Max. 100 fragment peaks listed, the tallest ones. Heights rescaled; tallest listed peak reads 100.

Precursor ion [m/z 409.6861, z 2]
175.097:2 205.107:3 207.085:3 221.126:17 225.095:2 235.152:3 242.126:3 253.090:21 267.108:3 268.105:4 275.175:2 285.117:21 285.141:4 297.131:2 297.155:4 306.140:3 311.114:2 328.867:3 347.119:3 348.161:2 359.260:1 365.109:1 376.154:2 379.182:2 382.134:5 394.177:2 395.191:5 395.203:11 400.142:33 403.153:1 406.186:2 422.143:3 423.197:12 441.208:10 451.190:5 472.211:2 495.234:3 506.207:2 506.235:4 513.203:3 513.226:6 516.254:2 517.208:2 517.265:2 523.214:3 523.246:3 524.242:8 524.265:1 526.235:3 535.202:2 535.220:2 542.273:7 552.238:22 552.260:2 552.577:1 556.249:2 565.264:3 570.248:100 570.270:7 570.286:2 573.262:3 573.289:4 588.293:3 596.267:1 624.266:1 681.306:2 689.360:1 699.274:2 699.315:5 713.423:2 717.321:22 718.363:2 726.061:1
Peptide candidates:
- TFGLDHE (prob. 99%)
Elemental formula: C36H51N9O13 | Precursor mass error: -3.6 ppm | Share of listed intensity explained: 60% | Backbone bonds with an ion: 5 of 6 | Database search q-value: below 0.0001 | Protein: Glycine--tRNA ligase beta subunit (glyS, A0A0H3C804) | Measured neutral mass: 817.358 Da | Peptide ends: one end was not made by the enzyme
Peak annotations: a2 221.126 | int. DH-28 225.095 | int. DH 253.090 | y2-18 267.108 | y2 285.117 | b3 306.140 | y3-18 382.134 | y3 400.142 | int. GLDH 423.197 | y4 513.226 | y5-18 552.238 | y5 570.248 | y6 717.321

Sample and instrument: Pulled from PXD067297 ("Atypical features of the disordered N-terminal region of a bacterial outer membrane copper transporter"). The sample is from Caulobacter vibrioides NA1000. Conditions of this sample: strain: NA1000; medium: PYE. Proteins were proteolysed with trypsin. The instrument was timsTOF Pro.